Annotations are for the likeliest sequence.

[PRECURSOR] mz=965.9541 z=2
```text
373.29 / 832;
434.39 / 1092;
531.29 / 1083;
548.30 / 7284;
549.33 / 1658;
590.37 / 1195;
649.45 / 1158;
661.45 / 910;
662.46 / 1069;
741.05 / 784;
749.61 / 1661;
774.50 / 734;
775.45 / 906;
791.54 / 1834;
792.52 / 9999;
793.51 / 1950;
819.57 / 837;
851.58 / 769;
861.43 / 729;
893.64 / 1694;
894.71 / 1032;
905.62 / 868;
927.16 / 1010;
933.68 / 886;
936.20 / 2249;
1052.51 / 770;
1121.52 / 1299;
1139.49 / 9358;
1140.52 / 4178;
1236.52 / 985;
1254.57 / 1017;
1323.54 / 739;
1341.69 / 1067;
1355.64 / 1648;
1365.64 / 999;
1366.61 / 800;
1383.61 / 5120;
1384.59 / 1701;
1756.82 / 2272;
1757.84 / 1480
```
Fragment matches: y4 548.30 | y11 1139.49 | y13 +SD 1341.69 | y14 2+ +R 749.61 | b1 +(itraq8)-E 434.39 | b2 +R 590.37 | b4 +SD 792.52 | b11 1383.61 | b14 +PFE 1756.82 | y4-NH3 531.29 | y11-H2O 1121.52 | y13-H2O 1323.54 | y13-H2O 2+ 662.46 | b4-H2O 774.50 | b4-NH3 775.45 | b5-H2O 861.43 | b11-H2O 1365.64 | a3 649.45 | a11 1355.64 | y12-H2O or b10-H2O 1236.52 | y12 or b10 1254.57 | y4 13C 549.33 | b4 13C 793.51 | y11 13C 1140.52 | b11 13C 1384.59 | b14 13C 1757.84
Interpretation: (itraq8)-ERSDSGGSSSEPFER (prob. 99%)
Mods: an iTRAQ 8-plex tag on the N-terminus; Calculated monoisotopic mass: 1929.8971 Da; Error: -1.8 ppm; Intensity explained: 80%; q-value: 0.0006; Neutral mass: 1929.894 Da; Stretches of unproven order: S3-D4, S5-E11, P12-E14

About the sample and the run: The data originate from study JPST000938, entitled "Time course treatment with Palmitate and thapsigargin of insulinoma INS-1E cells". The sample material stems from Rattus rattus. Conditions of this sample: material: INS-1E insulinoma cells; strain: INS-1E. Enzyme used for proteolysis: trypsin. Recorded with CID fragmentation (instrument: LTQ Orbitrap Velos). Low-resolution MS/MS; allow 0.5 m/z on fragment masses.